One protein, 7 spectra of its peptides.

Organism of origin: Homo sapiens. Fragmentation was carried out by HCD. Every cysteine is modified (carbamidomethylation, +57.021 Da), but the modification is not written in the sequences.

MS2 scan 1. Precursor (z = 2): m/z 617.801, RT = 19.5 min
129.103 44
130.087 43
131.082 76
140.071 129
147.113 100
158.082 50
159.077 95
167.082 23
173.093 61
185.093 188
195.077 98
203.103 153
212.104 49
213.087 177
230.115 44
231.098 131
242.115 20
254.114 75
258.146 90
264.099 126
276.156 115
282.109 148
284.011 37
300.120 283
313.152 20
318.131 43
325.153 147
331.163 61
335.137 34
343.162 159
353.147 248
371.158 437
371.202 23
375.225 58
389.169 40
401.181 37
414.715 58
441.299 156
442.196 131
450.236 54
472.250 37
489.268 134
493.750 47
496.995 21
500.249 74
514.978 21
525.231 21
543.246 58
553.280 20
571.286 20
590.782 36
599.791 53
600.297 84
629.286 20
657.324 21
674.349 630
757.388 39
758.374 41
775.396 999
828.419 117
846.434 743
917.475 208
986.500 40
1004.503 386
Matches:
1. ETSAATGQNVEK, very strong, 99%
Fragment ions:
* 129.103 = y(1)-H2O+
* 130.087 = y(1)-NH3+
* 131.082 = internal SA-CO
* 147.113 = y(1)+
* 159.077 = internal SA
* 173.093 = internal AT
* 203.103 = a(2)+
* 212.104 = internal SAA-H2O
* 213.087 = b(2)-H2O+
* 230.115 = internal SAA
* 231.098 = b(2)+
* 258.146 = y(2)-H2O+
* 276.156 = y(2)+
* 300.120 = b(3)-H2O+
* 318.131 = b(3)+
* 325.153 = internal NVE-H2O
* 331.163 = internal TSAA
* 343.162 = internal NVE
* 371.158 = b(4)-H2O+
* 375.225 = y(3)+
* 389.169 = b(4)+
* 401.181 = internal TGQN
* 414.715 = y(8)-H2O++
* 442.196 = b(5)-H2O+
* 450.236 = y(9)-H2O++
* 489.268 = y(4)+
* 493.750 = y(10)-H2O++
* 543.246 = b(6)-H2O+
* 553.280 = y(11)++
* 600.297 = y(5)-NH3+
* 657.324 = y(6)-NH3+
* 674.349 = y(6)+
* 757.388 = y(7)-H2O+
* 758.374 = y(7)-NH3+
* 775.396 = y(7)+
* 828.419 = y(8)-H2O+
* 846.434 = y(8)+
* 917.475 = y(9)+
* 986.500 = y(10)-H2O+
* 1004.503 = y(10)+

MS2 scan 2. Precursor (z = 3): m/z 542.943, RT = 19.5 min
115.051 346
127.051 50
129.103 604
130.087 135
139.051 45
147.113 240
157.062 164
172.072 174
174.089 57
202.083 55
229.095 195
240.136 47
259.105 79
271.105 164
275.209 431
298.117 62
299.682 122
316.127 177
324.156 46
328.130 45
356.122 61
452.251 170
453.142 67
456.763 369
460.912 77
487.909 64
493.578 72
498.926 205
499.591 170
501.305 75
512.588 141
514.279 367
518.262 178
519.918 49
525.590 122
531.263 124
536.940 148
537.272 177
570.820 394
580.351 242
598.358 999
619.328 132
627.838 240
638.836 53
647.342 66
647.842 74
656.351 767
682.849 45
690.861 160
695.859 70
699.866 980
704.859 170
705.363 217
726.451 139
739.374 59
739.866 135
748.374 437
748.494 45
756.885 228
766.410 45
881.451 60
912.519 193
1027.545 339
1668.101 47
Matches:
1. GGNSGNLDGEKPPEKK, very strong, 99%
Fragment ions:
* 115.051 = b(2)+
* 129.103 = y(1)-H2O+
* 130.087 = y(1)-NH3+
* 147.113 = y(1)+
* 172.072 = internal GN
* 174.089 = internal NS-CO
* 202.083 = internal NS
* 229.095 = b(3)+
* 259.105 = internal GNS
* 275.209 = y(2)+
* 298.117 = b(4)-H2O+
* 299.682 = y(5)++
* 316.127 = b(4)+
* 324.156 = internal PPE
* 356.122 = b(5)-NH3+
* 452.251 = internal EKPP
* 456.763 = y(8)++
* 501.305 = y(4)+
* 514.279 = y(9)++
* 536.940 = prec-H2O+++
* 537.272 = prec-NH3+++
* 570.820 = y(10)++
* 580.351 = y(5)-H2O+
* 598.358 = y(5)+
* 619.328 = y(11)-NH3++
* 627.838 = y(11)++
* 647.342 = y(12)-H2O++
* 647.842 = y(12)-NH3++
* 656.351 = y(12)++
* 690.861 = y(13)-H2O++
* 699.866 = y(13)++
* 726.451 = y(6)+
* 748.374 = y(14)-NH3++
* 756.885 = y(14)++
* 912.519 = y(8)+
* 1027.545 = y(9)+

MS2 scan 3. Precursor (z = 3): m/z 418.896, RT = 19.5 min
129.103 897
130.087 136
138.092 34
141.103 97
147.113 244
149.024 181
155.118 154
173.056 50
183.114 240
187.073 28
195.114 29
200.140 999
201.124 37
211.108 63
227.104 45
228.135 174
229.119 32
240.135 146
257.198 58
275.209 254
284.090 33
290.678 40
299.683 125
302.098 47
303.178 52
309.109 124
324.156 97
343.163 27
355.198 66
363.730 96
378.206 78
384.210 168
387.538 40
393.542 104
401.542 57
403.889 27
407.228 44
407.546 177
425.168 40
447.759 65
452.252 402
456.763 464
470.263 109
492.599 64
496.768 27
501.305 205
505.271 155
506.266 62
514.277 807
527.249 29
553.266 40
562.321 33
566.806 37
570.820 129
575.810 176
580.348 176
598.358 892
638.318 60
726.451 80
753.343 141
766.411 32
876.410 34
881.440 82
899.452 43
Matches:
1. NLDGEKPPEKK, very strong, 99%
Fragment ions:
* 129.103 = y(1)-H2O+
* 130.087 = y(1)-NH3+
* 147.113 = y(1)+
* 173.056 = internal DG
* 187.073 = internal GE
* 195.114 = internal PP
* 200.140 = a(2)+
* 201.124 = internal LD-CO
* 211.108 = b(2)-NH3+
* 227.104 = internal PE
* 228.135 = b(2)+
* 229.119 = internal LD
* 257.198 = y(2)-H2O+
* 275.209 = y(2)+
* 284.090 = internal DGE-H2O
* 290.678 = y(5)-H2O++
* 299.683 = y(5)++
* 302.098 = internal DGE
* 324.156 = internal PPE
* 343.163 = b(3)+
* 355.198 = internal EKP
* 363.730 = y(6)++
* 447.759 = y(8)-H2O++
* 452.252 = internal EKPP
* 456.763 = y(8)++
* 501.305 = y(4)+
* 505.271 = y(9)-H2O++
* 514.277 = y(9)++
* 570.820 = y(10)++
* 580.348 = y(5)-H2O+
* 598.358 = y(5)+
* 726.451 = y(6)+

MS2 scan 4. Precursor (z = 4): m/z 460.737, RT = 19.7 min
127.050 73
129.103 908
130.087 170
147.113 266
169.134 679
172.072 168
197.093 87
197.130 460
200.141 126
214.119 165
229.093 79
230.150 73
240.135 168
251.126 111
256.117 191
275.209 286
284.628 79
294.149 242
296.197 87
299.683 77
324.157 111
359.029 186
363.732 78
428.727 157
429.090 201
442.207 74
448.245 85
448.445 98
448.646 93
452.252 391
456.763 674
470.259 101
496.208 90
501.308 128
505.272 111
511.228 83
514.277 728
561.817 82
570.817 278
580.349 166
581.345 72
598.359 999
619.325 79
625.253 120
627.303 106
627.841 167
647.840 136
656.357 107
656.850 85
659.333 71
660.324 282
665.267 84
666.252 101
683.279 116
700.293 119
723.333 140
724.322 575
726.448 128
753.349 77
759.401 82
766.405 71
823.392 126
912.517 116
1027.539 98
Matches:
1. VNGGNSGNLDGEKPPEKK, very strong, 99%
Fragment ions:
* 129.103 = y(1)-H2O+
* 130.087 = y(1)-NH3+
* 147.113 = y(1)+
* 172.072 = internal NG
* 197.093 = b(2)-NH3+
* 214.119 = b(2)+
* 229.093 = internal NGG
* 275.209 = y(2)+
* 299.683 = y(5)++
* 324.157 = internal PPE
* 363.732 = y(6)++
* 442.207 = b(5)+
* 448.245 = y(8)-NH3++
* 452.252 = internal EKPP
* 456.763 = y(8)++
* 501.308 = y(4)+
* 505.272 = y(9)-H2O++
* 511.228 = b(6)-H2O+
* 514.277 = y(9)++
* 561.817 = y(10)-H2O++
* 570.817 = y(10)++
* 580.349 = y(5)-H2O+
* 598.359 = y(5)+
* 619.325 = y(11)-NH3++
* 627.841 = y(11)++
* 647.840 = y(12)-NH3++
* 656.357 = y(12)++
* 683.279 = b(8)-NH3+
* 726.448 = y(6)+
* 912.517 = y(8)+
* 1027.539 = y(9)+

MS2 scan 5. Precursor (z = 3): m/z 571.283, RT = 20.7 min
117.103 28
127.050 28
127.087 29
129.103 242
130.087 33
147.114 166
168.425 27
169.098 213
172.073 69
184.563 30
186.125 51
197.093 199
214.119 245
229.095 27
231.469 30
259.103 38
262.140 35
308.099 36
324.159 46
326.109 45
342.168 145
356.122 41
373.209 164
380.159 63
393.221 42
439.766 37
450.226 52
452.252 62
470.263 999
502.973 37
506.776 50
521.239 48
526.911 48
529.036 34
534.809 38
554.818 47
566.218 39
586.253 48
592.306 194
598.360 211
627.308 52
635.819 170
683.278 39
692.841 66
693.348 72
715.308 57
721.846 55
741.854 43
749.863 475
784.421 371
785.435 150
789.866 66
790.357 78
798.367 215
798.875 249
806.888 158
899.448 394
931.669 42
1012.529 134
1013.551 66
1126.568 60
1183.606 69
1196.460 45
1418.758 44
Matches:
1. VNGGNSGNLDGEKPPEK, very strong, 99%
Fragment ions:
* 129.103 = y(1)-H2O+
* 130.087 = y(1)-NH3+
* 147.114 = y(1)+
* 172.073 = internal NG
* 186.125 = a(2)+
* 197.093 = b(2)-NH3+
* 214.119 = b(2)+
* 229.095 = internal NGG
* 259.103 = internal GNS
* 324.159 = internal PPE
* 373.209 = y(3)+
* 450.226 = y(8)++
* 452.252 = y(4)-H2O+
* 470.263 = y(4)+
* 506.776 = y(9)++
* 586.253 = b(7)+
* 592.306 = y(11)++
* 598.360 = y(5)+
* 627.308 = y(12)-NH3++
* 635.819 = y(12)++
* 683.278 = b(8)-NH3+
* 692.841 = y(13)++
* 693.348 = y(13)++ isotope
* 749.863 = y(15)++
* 784.421 = y(7)+
* 798.367 = y(16)-NH3++
* 798.875 = y(16)-NH3++ isotope
* 806.888 = y(16)++
* 899.448 = y(8)+
* 1012.529 = y(9)+
* 1126.568 = y(10)+
* 1183.606 = y(11)+

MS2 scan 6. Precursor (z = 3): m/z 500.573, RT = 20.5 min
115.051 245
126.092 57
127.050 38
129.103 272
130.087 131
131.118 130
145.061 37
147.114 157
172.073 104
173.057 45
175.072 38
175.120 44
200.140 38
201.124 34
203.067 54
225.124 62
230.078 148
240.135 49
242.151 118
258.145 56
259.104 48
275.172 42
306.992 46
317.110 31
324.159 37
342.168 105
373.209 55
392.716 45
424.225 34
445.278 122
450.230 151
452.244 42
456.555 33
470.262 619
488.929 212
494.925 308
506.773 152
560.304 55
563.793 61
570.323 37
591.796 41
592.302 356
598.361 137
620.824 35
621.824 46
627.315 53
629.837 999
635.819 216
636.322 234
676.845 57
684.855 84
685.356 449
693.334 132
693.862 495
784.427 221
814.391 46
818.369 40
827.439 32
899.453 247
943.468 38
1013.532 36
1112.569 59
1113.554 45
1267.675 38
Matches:
1. GGN[Deamidated]SGNLDGEKPPEK, very strong, 99%
Fragment ions:
* 115.051 = b(2)+
* 129.103 = y(1)-H2O+
* 130.087 = y(1)-NH3+
* 147.114 = y(1)+
* 230.078 = b(3)+
* 258.145 = y(2)-H2O+
* 259.104 = internal SGN
* 317.110 = b(4)+
* 324.159 = internal PPE
* 373.209 = y(3)+
* 392.716 = y(7)++
* 450.230 = y(8)++
* 470.262 = y(4)+
* 506.773 = y(9)++
* 563.793 = y(10)++
* 592.302 = y(11)++
* 598.361 = y(5)+
* 627.315 = y(12)-NH3++
* 635.819 = y(12)++
* 636.322 = y(12)++ isotope
* 693.334 = y(13)++
* 784.427 = y(7)+
* 899.453 = y(8)+

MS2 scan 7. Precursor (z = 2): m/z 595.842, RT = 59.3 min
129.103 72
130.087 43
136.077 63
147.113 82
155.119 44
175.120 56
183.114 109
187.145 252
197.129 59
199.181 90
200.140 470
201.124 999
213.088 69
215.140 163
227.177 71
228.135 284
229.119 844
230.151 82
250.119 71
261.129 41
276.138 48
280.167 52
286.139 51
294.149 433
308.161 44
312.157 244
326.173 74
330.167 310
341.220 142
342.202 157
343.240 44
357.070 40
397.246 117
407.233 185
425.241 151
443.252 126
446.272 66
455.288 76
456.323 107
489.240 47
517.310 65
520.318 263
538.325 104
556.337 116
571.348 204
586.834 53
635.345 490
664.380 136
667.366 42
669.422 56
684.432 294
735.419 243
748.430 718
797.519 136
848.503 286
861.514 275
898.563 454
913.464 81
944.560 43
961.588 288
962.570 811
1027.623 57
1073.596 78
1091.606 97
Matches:
1. VETLLDLIM[Oxidation]K, very strong, 99%
Fragment ions:
* 129.103 = y(1)-H2O+
* 130.087 = y(1)-NH3+
* 147.113 = y(1)+
* 187.145 = internal TL-CO
* 197.129 = internal TL-H2O
* 199.181 = internal LL-CO
* 201.124 = a(2)+
* 215.140 = internal TL
* 227.177 = internal LL
* 229.119 = b(2)+
* 230.151 = y(2)-CH4SO+
* 261.129 = internal IM[Oxidation]
* 276.138 = y(2)-H2O+
* 294.149 = y(2)+
* 312.157 = b(3)-H2O+
* 330.167 = b(3)+
* 342.202 = internal LLD
* 407.233 = y(3)+
* 425.241 = b(4)-H2O+
* 443.252 = b(4)+
* 455.288 = internal LLDL
* 456.323 = y(4)-CH4SO+
* 489.240 = internal DLIM[Oxidation]
* 520.318 = y(4)+
* 538.325 = b(5)-H2O+
* 556.337 = b(5)+
* 571.348 = y(5)-CH4SO+
* 586.834 = prec-H2O++
* 635.345 = y(5)+
* 684.432 = y(6)-CH4SO+
* 748.430 = y(6)+
* 797.519 = y(7)-CH4SO+
* 861.514 = y(7)+
* 898.563 = y(8)-CH4SO+
* 944.560 = y(8)-H2O+
* 962.570 = y(8)+
* 1073.596 = y(9)-H2O+
* 1091.606 = y(9)+

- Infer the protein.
  Ras-related protein Rab-27B (RAB27B, O00194).

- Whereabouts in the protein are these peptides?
  ETSAATGQNVEK (161-172), VETLLDLIMK (174-183), VNGGNSGNLDGEKPPEK (198-214), VNGGNSGNLDGEKPPEKK (198-215), GGNSGNLDGEKPPEK (200-214), GGNSGNLDGEKPPEKK (200-215), NLDGEKPPEKK (205-215).

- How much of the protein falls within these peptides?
  Coverage 18% (40/218 residues).